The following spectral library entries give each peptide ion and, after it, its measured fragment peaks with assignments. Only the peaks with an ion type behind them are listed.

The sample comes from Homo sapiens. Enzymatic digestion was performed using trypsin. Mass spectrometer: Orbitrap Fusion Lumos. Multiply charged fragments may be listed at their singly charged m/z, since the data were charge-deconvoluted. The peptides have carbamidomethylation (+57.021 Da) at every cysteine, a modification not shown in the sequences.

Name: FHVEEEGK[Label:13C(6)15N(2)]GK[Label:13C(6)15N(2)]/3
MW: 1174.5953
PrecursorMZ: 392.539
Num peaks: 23
110.071 363 imm. H
120.081 415 imm. F
137.117 659 y1-18
155.127 264 y1
194.138 209 y2-18
203.143 232 y4(2+)
212.149 359 y2
257.140 258 a2
285.135 999 b2
323.181 139 y6-18(2+)
384.204 324 b3
405.280 492 y4
446.243 122 y8(2+)
513.246 279 b4
516.311 285 y5-18
534.322 264 y5
642.289 233 b5
663.366 313 y6
774.398 265 y7-18
792.407 364 y7
1010.526 209 y9-18
1028.536 982 y9
1175.604 403 precursor
Estimated confidence: secure, 99%